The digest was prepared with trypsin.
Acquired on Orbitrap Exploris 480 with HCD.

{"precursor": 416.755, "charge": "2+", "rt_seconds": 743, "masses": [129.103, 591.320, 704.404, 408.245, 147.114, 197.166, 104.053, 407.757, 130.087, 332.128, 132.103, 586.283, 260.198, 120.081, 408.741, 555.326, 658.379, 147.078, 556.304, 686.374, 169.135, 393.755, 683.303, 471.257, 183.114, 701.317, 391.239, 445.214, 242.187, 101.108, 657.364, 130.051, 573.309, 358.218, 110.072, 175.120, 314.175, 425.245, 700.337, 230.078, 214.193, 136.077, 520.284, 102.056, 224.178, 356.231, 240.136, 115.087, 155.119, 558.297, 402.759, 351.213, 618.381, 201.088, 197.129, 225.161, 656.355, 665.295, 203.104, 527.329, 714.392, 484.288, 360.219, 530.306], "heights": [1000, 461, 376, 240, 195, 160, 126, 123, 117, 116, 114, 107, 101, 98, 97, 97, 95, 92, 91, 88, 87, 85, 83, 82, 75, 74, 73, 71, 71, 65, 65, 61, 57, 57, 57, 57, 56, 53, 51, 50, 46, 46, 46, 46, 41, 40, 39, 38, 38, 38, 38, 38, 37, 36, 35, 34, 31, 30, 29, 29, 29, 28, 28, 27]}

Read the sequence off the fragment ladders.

With m/z 416.755 and charge 2+, the precursor has a neutral mass of 831.495 Da.

y series, read from the C-terminus, beginning at water plus a proton (19.018):
y1 147.114: +128.096 = K
y2 260.198: +113.084 = L/I
y3 391.239: +131.041 = M
y4 520.284: +129.045 = E
y5 591.320: +71.036 = A
y6 704.404: +113.084 = L/I
Subtract the last y ion from the whole peptide (MH+): 128.10 = K

b series, read from the N-terminus, beginning at a proton (1.007):
b2 242.187: +241.180 = a gap consistent with K + L/I
b(n) 573.309: +331.122 = an unresolved gap
From: last b ion; to: whole peptide (MH+ - H2O); difference: 241.18 = a gap consistent with K + L/I

The peptide matched here is KIAEMLK; its mass is calculated as 831.489 Da. Telling L from I takes more than these masses.

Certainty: very high
Assignments: 129.10: y1-H2O, 591.32: y5, 704.40: y6, 408.25: p-NH3^2, 147.11: y1, 104.05: imm. M, 130.09: y1-NH3, 332.13: int AEM, 260.20: y2, 391.24: y3, 445.21: int IAEM, 242.19: b2, 101.11: a1, 573.31: b5, 314.18: int IAE, 425.25: b4-NH3, 214.19: a2, 520.28: y4, 102.06: imm. E, 224.18: b2-H2O, 225.16: b2-NH3